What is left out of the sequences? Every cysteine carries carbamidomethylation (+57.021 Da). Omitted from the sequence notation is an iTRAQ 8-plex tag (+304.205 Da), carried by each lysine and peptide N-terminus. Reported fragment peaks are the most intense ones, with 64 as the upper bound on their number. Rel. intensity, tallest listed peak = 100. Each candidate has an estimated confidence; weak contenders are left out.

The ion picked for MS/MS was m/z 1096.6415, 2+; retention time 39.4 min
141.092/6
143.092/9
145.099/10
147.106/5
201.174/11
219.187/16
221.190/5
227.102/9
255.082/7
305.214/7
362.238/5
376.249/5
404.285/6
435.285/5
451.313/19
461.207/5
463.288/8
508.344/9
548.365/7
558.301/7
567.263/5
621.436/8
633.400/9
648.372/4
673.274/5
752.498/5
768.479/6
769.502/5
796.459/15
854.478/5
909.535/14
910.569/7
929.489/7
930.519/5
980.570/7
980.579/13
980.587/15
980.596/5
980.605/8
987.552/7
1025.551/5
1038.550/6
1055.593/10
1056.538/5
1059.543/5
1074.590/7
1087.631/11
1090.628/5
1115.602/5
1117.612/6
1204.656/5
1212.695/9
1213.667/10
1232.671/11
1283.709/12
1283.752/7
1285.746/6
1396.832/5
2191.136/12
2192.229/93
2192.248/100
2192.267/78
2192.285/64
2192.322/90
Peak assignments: 451.313 y1 +K | 508.344 y2 +G | 621.436 y3 +L | 1115.602 y7 | 558.301 y7++ | 1283.709 y9 +AP | 362.238 b1 +G | 463.288 b2 +T | 633.400 b4 +LG | 796.459 b5 +Y | 909.535 b6 +L | 980.570 b7 +A | 435.285 a2 | 548.365 a3 | 1087.631 prec-H2O++ | 2192.248 prec | 305.214 cleaved tag
Peptide call: GTLGYLAPEYAMLGK (90%)
PTMs: only the fixed ones; Calculated mass: 2191.2172 Da; Precursor mass error: +23.3 ppm; Bond coverage: 10 of 14; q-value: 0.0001; Observed mass: 2191.268 Da; Stretches of unproven order: L3-G4, E9-M12

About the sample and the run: The sample analysed here came from Arachis hypogaea. Conditions of this sample: run type: fraction series; material: shell; extract: high-pH reversed-phase peptide fraction; itraq channels: mixed treatment conditions. Proteins were subjected to digestion with trypsin. Mass spectrometer: TripleTOF 5600.